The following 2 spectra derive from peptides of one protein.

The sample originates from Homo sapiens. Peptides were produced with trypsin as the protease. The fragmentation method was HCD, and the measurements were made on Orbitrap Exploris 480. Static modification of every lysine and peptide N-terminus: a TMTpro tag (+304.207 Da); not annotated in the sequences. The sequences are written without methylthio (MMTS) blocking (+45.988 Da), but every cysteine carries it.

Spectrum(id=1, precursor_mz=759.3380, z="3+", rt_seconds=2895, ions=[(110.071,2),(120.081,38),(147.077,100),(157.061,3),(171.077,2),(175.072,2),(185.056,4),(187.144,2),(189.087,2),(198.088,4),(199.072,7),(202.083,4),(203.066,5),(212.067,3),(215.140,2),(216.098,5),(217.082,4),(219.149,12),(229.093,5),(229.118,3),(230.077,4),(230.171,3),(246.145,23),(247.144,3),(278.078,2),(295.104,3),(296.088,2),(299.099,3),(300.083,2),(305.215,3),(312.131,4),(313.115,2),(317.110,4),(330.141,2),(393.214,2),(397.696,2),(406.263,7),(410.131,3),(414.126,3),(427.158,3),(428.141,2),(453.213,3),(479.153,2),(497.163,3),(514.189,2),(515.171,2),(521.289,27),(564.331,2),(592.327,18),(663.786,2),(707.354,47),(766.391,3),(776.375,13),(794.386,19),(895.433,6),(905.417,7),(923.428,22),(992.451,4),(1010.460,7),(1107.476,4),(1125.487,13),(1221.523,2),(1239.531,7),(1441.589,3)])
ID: TDADSESDNSDNNTIFVQ (prob. 99%)
Fragment annotation: 147.08 y1, 246.15 y2, 393.21 y3, 406.26 b1, 521.29 b2, 592.33 b3, 707.35 b4, 794.39 b5, 923.43 b6, 1010.46 b7, 1125.49 b8, 1239.53 b9, 1441.59 b11, 229.12 y2-NH3, 776.38 b5-H2O, 905.42 b6-H2O, 992.45 b7-H2O, 1107.48 b8-H2O, 1221.52 b9-H2O, 564.33 a3, 766.39 a5, 895.43 a6, 175.07 internal DS-CO, 185.06 internal DS-H2O, 187.14 internal TI-CO, 189.09 internal SE-CO, 198.09 internal NT-H2O, 199.07 internal SE-H2O, 202.08 internal NS, 203.07 internal DS, 215.14 internal TI, 216.10 internal NT, 217.08 internal SE, 219.15 internal FV-CO, 229.09 internal NN, 230.08 internal DN, 247.14 internal FV, 299.10 internal SDN-H2O, 312.13 internal NNT-H2O, 317.11 internal SDN, 330.14 internal NNT, 120.08 F immonium, 305.22 tag ion

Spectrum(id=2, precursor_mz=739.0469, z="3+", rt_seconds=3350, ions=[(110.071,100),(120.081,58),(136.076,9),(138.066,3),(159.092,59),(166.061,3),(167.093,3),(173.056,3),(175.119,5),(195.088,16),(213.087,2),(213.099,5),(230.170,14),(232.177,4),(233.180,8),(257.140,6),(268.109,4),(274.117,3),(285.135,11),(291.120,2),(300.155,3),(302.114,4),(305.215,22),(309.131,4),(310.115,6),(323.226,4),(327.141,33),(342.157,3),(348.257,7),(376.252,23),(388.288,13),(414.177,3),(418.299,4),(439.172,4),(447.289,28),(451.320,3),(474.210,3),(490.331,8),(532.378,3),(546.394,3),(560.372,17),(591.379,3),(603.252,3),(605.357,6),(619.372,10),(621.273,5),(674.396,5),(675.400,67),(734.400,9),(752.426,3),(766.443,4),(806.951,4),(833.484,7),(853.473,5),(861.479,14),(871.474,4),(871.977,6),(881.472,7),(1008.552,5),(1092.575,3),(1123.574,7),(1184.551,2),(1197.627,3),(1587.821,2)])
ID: AAIDWFDGKEFHGN (prob. 99%)
Fragment annotation: 327.14 y3, 474.21 y4, 603.25 y5, 1092.58 y7, 376.25 b1, 447.29 b2, 560.37 b3, 675.40 b4, 861.48 b5, 1008.55 b6, 1123.57 b7, 806.95 b9^2+, 871.47 b10^2+, 173.06 y2-NH3, 309.13 y3-H2O, 310.12 y3-NH3, 348.26 a1, 532.38 a3, 833.48 a5, 167.09 internal HG-CO, 195.09 internal HG, 257.14 internal FH-CO, 274.12 internal DW-CO, 285.14 internal FH, 300.16 internal AID, 302.11 internal DW, 342.16 internal FHG, 414.18 internal EFH, 490.33 internal GK, 605.36 internal DGK, 619.37 internal GKE, 734.40 internal DGKE, 752.43 internal FDGK, 766.44 internal GKEF, 110.07 H immonium, 120.08 F immonium, 159.09 W immonium, 305.22 tag ion, 871.98 b10^2+ 13C

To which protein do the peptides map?
TATA-binding protein-associated factor 2N (TAF15, Q92804).

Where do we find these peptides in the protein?
TDADSESDNSDNNTIFVQ (222-239), AAIDWFDGKEFHGN (298-311).

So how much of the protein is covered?
They account for 32 of the protein's 592 residues (5%).